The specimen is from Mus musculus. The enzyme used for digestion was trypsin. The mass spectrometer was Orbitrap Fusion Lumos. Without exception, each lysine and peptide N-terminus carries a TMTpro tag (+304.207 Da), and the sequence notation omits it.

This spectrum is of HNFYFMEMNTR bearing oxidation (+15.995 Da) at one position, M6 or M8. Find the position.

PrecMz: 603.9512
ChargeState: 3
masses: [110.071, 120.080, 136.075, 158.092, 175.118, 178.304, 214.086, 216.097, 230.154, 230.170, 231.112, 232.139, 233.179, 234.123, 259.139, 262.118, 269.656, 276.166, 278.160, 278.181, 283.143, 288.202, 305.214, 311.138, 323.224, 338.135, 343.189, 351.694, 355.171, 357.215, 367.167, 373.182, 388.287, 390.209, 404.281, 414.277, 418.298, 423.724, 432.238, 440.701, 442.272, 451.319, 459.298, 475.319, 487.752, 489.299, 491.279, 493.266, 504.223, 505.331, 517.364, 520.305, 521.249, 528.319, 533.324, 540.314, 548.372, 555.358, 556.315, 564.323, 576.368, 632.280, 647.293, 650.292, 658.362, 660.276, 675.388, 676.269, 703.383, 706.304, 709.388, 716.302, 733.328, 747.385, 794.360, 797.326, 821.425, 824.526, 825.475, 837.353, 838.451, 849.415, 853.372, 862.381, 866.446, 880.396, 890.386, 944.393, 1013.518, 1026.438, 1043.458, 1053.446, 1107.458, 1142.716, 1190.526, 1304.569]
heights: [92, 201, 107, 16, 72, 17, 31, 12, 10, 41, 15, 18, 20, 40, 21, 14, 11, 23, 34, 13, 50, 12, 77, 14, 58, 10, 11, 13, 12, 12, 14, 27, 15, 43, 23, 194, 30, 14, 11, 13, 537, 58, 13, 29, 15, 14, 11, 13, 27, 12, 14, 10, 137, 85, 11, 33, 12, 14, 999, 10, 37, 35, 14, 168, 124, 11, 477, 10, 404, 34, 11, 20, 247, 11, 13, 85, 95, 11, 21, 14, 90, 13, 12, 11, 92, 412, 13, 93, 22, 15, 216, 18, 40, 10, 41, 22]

The modification must be on M6, not on M8, to fit y4 at 521.249 and y5 at 650.292. The position is M6, as in HNFYFM[Oxidation]EMNTR.

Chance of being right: 99%
Peaks accounted for: {"b2": 556.32, "b1": 442.27, "a3": 675.39, "y7-CH4SO": 880.40, "b3": 703.38, "y6-CH4SO": 733.33, "y8-CH4SO": 1043.46, "immonium F": 120.08, "a1": 414.28, "y5": 650.29, "y4": 521.25, "immonium Y": 136.08, "y7": 944.39, "immonium H": 110.07, "b4": 866.45, "a4": 838.45, "a2": 528.32, "y6": 797.33, "intact tag": 305.21, "y1": 175.12, "internal-FY-CO": 283.14, "y3": 390.21, "y9-CH4SO": 1190.53, "y8": 1107.46, "internal-NF-CO": 234.12, "y5-H2O": 632.28, "y4-NH3": 504.22, "y3-NH3": 373.18, "y2": 276.17, "y10-CH4SO": 1304.57, "b5": 1013.52, "y2-NH3": 259.14, "y1-NH3": 158.09, "internal-NF": 262.12, "internal-FY": 311.14, "b4-NH3": 849.42, "internal-NT": 216.10, "b3-H2O 2+": 343.19, "b2-H2O 2+": 269.66, "y10-NH3 2+": 676.27}